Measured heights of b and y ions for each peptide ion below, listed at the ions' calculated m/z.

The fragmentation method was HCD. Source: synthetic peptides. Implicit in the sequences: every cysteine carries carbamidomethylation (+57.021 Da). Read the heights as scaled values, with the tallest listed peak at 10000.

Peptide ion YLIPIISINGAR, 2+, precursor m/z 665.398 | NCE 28
175.12;57 "y(1)"
277.15;6411 "b(2)"
303.18;86 "y(3)"
390.24;709 "b(3)"
417.22;203 "y(4)"
422.26;23 "y(8)^2"
470.78;4836 "y(9)^2"
487.29;110 "b(4)"
527.32;1310 "y(10)^2"
530.30;187 "y(5)"
600.38;143 "b(5)"
617.34;1208 "y(6)"
713.46;48 "b(6)"
730.42;1747 "y(7)"
843.50;478 "y(8)"
940.56;10000 "y(9)"
1053.64;544 "y(10)"

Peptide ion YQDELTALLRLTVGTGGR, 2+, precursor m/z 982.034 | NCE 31
175.12;1615 "y(1)"
289.16;452 "y(3)"
292.13;1339 "b(2)"
390.21;399 "y(4)"
407.16;800 "b(3)"
447.23;977 "y(5)"
536.20;892 "b(4)"
546.30;600 "y(6)"
607.37;591 "y(12)^2"
647.35;1143 "y(7)"
649.28;190 "b(5)"
657.90;422 "y(13)^2"
714.44;2539 "y(14)^2"
760.43;956 "y(8)"
778.96;10000 "y(15)^2"
836.47;890 "y(16)^2"
900.50;836 "y(17)^2"
1203.64;588 "b(10)"

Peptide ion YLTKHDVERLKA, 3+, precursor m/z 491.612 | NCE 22
218.15;101 "y(2)"
277.15;1370 "b(2)"
322.18;119 "b(5)^2"
358.23;1478 "y(6)^2"
379.70;455 "b(6)^2"
415.74;394 "y(7)^2"
429.23;446 "b(7)^2"
484.27;1581 "y(8)^2"
548.32;837 "y(9)^2"
598.84;10000 "y(10)^2"
616.38;632 "y(5)"
643.36;107 "b(5)"
655.38;1937 "y(11)^2"
692.39;773 "b(11)^2"
715.45;355 "y(6)"
758.38;835 "b(6)"
830.47;147 "y(7)"
967.53;145 "y(8)"

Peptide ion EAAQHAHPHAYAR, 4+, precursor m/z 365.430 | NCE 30
175.12;1831 "y(1)"
205.11;175 "y(3)^2"
246.16;2415 "y(2)"
309.16;5391 "y(5)^2"
353.85;3699 "y(9)^3"
357.69;8320 "y(6)^2"
409.22;4504 "y(3)"
420.21;2686 "y(11)^3"
426.22;1521 "y(7)^2"
443.89;883 "y(12)^3"
461.74;1898 "y(8)^2"
480.26;10000 "y(4)"
530.27;3423 "y(9)^2"
617.32;3560 "y(5)"
714.37;7803 "y(6)"
851.43;1656 "y(7)"
922.46;701 "y(8)"

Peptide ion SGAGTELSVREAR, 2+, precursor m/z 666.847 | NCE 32
145.06;1293 "b(2)"
175.12;3423 "y(1)"
216.10;847 "b(3)"
246.16;10000 "y(2)"
273.12;435 "b(4)"
359.20;413 "y(6)^2"
374.17;539 "b(5)"
375.20;798 "y(3)"
415.75;2732 "y(7)^2"
480.27;316 "y(8)^2"
503.21;330 "b(6)"
530.79;368 "y(9)^2"
531.30;572 "y(4)"
544.27;145 "b(11)^2"
559.30;1147 "y(10)^2"
594.82;1036 "y(11)^2"
616.29;290 "b(7)"
623.33;506 "y(12)^2"
630.37;361 "y(5)"
717.40;589 "y(6)"
830.48;483 "y(7)"
958.50;909 "b(10)"
1087.54;5073 "b(11)"
1158.57;1470 "b(12)"

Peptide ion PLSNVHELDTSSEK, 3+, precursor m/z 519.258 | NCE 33
147.11;5864 "y(1)"
211.14;3408 "b(2)"
276.16;1075 "y(2)"
298.18;613 "b(3)"
324.68;3022 "b(6)^2"
363.19;1198 "y(3)"
389.20;2098 "b(7)^2"
412.22;1456 "b(4)"
450.22;1327 "y(4)"
503.25;1627 "b(9)^2"
511.29;2050 "b(5)"
523.24;4111 "y(9)^2"
551.27;3406 "y(5)"
553.78;687 "b(10)^2"
572.78;1316 "y(10)^2"
648.35;1208 "b(6)"
666.29;2224 "y(6)"
673.32;10000 "y(12)^2"
729.86;8022 "y(13)^2"
779.38;4131 "y(7)"
908.42;3596 "y(8)"
1045.48;1755 "y(9)"

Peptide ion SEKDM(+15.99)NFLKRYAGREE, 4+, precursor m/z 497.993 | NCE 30
148.06;207 "y(1)"
217.08;1844 "b(2)"
230.61;35 "b(4)^2"
304.12;92 "b(5)^2"
336.85;42 "y(8)^3"
345.18;66 "b(3)"
361.14;331 "b(6)^2"
374.54;274 "y(9)^3"
422.55;147 "b(10)^3"
423.56;707 "y(10)^3"
434.68;145 "b(7)^2"
440.72;607 "y(7)^2"
460.20;670 "b(4)"
461.58;290 "y(11)^3"
490.23;597 "y(4)"
504.76;4629 "y(8)^2"
510.59;765 "y(12)^3"
548.93;2183 "y(13)^3"
561.31;7061 "y(9)^2"
591.63;10000 "y(14)^3"
634.64;1429 "y(15)^3"
634.84;1963 "y(10)^2"
691.86;928 "y(11)^2"
721.28;755 "b(6)"
724.33;296 "y(6)"
765.38;239 "y(12)^2"
822.89;559 "y(13)^2"
868.35;106 "b(7)"

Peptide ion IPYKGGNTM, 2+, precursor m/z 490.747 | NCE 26
150.06;513 "y(1)"
211.14;513 "b(2)"
251.11;311 "y(2)"
385.68;71 "y(7)^2"
416.22;155 "b(8)^2"
434.21;10000 "y(8)^2"
479.19;78 "y(5)"
502.30;43 "b(4)"
607.29;372 "y(6)"
730.39;280 "b(7)"
770.35;1802 "y(7)"
831.44;461 "b(8)"
867.40;3579 "y(8)"

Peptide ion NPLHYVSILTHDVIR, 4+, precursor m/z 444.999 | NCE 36
175.12;3877 "y(1)"
288.20;1126 "y(2)"
320.18;10000 "y(5)^2"
370.71;6011 "y(6)^2"
387.27;5449 "y(3)"
427.25;4473 "y(7)^2"
462.25;471 "b(4)"
483.79;765 "y(8)^2"
484.94;563 "y(12)^3"
502.30;9473 "y(4)"
527.31;1896 "y(9)^2"
576.84;469 "y(10)^2"
625.31;273 "b(5)"
639.36;7510 "y(5)"
740.40;9375 "y(6)"
853.49;5708 "y(7)"
966.57;586 "y(8)"
1053.61;1681 "y(9)"
1152.67;613 "y(10)"
1315.74;220 "y(11)"

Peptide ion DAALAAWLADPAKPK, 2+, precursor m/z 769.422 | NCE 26
147.11;331 "y(1)"
187.07;1257 "b(2)"
244.17;8071 "y(2)"
258.11;7246 "b(3)"
371.19;4529 "b(4)"
372.26;828 "y(3)"
442.23;5234 "b(5)"
443.30;130 "y(4)"
513.27;6299 "b(6)"
540.35;10000 "y(5)"
548.81;725 "y(10)^2"
584.33;1877 "y(11)^2"
640.87;2427 "y(12)^2"
655.38;2384 "y(6)"
676.39;1599 "y(13)^2"
696.37;130 "b(14)^2"
699.35;4109 "b(7)"
711.91;699 "y(14)^2"
726.41;5605 "y(7)"
812.43;3213 "b(8)"
839.50;5454 "y(8)"
883.47;1494 "b(9)"
998.49;2057 "b(10)"
1025.58;6660 "y(9)"
1095.55;162 "b(11)"
1096.61;5767 "y(10)"
1166.58;304 "b(12)"
1167.65;4553 "y(11)"
1280.74;641 "y(12)"
1294.68;618 "b(13)"
1351.77;82 "y(13)"

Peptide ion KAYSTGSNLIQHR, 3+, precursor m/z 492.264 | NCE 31
175.12;2615 "y(1)"
200.14;797 "b(2)"
277.16;1039 "y(4)^2"
312.18;2452 "y(2)"
333.71;505 "y(5)^2"
363.20;591 "b(3)"
390.73;558 "y(6)^2"
405.19;763 "b(8)^2"
434.24;472 "y(7)^2"
440.24;10000 "y(3)"
450.23;797 "b(4)"
462.75;960 "y(8)^2"
513.28;1674 "y(9)^2"
551.28;479 "b(5)"
553.32;7354 "y(4)"
556.79;1416 "y(10)^2"
608.30;1029 "b(6)"
638.33;2355 "y(11)^2"
666.40;1821 "y(5)"
673.84;1493 "y(12)^2"
695.34;1252 "b(7)"
780.45;818 "y(6)"
809.38;4211 "b(8)"
922.46;1874 "b(9)"
924.50;768 "y(8)"
1025.55;451 "y(9)"
1112.58;378 "y(10)"

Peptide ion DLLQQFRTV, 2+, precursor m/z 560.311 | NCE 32
118.09;326 "y(1)"
219.13;640 "y(2)"
229.12;4980 "b(2)"
342.20;706 "b(3)"
375.24;1790 "y(3)"
389.71;390 "y(6)^2"
446.26;459 "y(7)^2"
451.25;154 "b(7)^2"
470.26;353 "b(4)"
522.30;3440 "y(4)"
598.32;173 "b(5)"
650.36;8398 "y(5)"
778.42;10000 "y(6)"
891.50;5142 "y(7)"
901.49;605 "b(7)"
1004.59;217 "y(8)"